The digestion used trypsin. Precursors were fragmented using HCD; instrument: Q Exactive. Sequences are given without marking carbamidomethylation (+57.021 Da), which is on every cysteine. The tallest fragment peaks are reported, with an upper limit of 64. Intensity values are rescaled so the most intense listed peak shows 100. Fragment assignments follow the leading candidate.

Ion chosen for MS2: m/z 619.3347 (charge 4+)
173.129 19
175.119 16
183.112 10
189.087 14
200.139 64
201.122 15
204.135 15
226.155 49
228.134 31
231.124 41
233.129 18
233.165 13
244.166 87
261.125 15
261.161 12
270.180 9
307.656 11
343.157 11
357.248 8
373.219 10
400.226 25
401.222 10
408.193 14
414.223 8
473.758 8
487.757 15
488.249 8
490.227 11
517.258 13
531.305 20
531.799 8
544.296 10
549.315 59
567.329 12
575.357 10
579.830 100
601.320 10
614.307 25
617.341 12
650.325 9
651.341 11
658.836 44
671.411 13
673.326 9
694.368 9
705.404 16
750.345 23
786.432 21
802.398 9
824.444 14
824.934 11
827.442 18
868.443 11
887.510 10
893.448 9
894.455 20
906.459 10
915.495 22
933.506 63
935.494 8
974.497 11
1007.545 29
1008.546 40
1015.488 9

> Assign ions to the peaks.
173.129: int. SL-CO | 183.112: int. SL-H2O | 189.087: b2 | 200.139: int. LN-CO | 201.122: int. SL | 226.155: y2-H2O | 228.134: int. LN | 233.129: int. PY-CO | 233.165: int. FL-CO | 244.166: y2 | 261.125: int. PY | 261.161: int. FL | 357.248: y3 | 401.222: b10+++ | 408.193: int. PYF | 414.223: b7++ | 487.757: b8++ | 488.249: int. DPKF | 490.227: int. FLND | 531.305: y9++ | 544.296: b9++ | 549.315: b5-H2O | 567.329: b5 | 579.830: y10++ | 601.320: b10++ | 650.325: b11-NH3++ | 658.836: b11++ | 671.411: y6 | 694.368: y12++ | 750.345: int. PYFLND | 786.432: y7 | 824.444: y14++ | 827.442: b7 | 893.448: b15-H2O++ | 915.495: y8-H2O | 933.506: y8 | 974.497: b8

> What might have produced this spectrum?
TSLKHPYFLNDPKFDINSLPK
Confidence: high
Other possibilities: none in contention

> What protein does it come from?
Protein kinase domain-containing protein (NEMVEDRAFT_v1g228964, A7RXS1), residues 279 to 299.

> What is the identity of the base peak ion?
m/z 579.830 is labelled y10++, which refers to the last 10 residues (PKFDINSLPK), charge 2+.

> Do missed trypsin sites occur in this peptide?
2 missed: after K4 and K13.